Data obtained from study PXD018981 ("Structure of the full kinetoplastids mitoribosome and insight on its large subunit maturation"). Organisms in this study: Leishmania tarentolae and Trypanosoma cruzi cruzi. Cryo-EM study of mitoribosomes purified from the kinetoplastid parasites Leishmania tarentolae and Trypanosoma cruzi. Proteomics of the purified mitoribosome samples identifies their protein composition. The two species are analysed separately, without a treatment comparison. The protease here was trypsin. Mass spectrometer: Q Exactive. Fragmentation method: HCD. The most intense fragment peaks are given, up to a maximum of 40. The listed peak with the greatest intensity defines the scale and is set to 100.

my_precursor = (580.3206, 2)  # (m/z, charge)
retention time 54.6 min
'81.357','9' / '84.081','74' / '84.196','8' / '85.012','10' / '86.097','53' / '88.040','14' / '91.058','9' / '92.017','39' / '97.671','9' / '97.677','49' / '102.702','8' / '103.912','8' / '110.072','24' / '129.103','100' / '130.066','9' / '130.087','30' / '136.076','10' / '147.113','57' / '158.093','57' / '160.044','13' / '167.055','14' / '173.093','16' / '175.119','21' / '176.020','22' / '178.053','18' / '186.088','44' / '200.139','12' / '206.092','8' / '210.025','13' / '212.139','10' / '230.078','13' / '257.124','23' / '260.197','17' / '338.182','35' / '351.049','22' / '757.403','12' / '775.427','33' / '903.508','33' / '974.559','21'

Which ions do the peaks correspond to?
84.081: imm. K-NH3, 86.097: imm. L/I, 88.040: imm. D, 129.103: y1-H2O, 130.087: y1-NH3, 147.113: y1, 158.093: a2, 186.088: b2, 257.124: b3, 260.197: y2, 757.403: y7-H2O, 775.427: y7, 903.508: y8, 974.559: y9

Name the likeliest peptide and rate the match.
NAAKDVEATLK, 99%